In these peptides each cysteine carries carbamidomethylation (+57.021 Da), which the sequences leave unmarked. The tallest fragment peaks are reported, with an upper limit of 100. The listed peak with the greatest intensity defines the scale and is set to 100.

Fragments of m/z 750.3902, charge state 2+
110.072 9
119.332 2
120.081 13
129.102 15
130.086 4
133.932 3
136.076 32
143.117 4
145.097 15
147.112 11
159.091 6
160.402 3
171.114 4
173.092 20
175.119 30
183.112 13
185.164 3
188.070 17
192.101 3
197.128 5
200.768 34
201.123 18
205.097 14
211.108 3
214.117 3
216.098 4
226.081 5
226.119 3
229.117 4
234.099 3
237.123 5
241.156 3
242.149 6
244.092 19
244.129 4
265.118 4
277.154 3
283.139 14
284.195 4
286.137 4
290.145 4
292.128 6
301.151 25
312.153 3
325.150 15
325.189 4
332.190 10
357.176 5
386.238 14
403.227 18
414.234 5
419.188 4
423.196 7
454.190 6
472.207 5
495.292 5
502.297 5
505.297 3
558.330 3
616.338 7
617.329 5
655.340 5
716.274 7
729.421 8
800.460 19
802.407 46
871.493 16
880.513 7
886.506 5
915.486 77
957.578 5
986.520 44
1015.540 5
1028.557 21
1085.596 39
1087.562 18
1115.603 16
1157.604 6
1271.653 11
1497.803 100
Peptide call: EVNEIINAVVEDR
Confidence in the match: near certain, 99%
Monoisotopic mass: 1498.7627 Da | Explained intensity: 26% | Organism: Apis mellifera
Interpreted peaks:
- 175.119: y1
- 201.123: a2
- 211.108: b2-H2O
- 229.117: b2
- 290.145: y2
- 325.150: b3-H2O
- 357.176: int. NEI
- 419.188: y3
- 454.190: b4-H2O
- 472.207: b4
- 617.329: y5
- 802.407: y7
- 915.486: y8
- 1028.557: y9
- 1157.604: y10
- 1271.653: y11
Likely interfering peptide: TAAGIVDAALNVAGQK, charge 2, m/z 749.92; its peaks: y1 147.112, b2 173.092, b3 244.129, b4 301.151, y3 332.190, y4 403.227, b5 414.234, y5 502.297, y6 616.338, y7 729.421, y8 800.460, y9 871.493, y10 986.520, y11 1085.596

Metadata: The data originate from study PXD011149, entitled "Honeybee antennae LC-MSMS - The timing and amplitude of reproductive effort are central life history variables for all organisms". The sample comes from Apis mellifera. The sample was digested using trypsin. Instrument used: Q Exactive.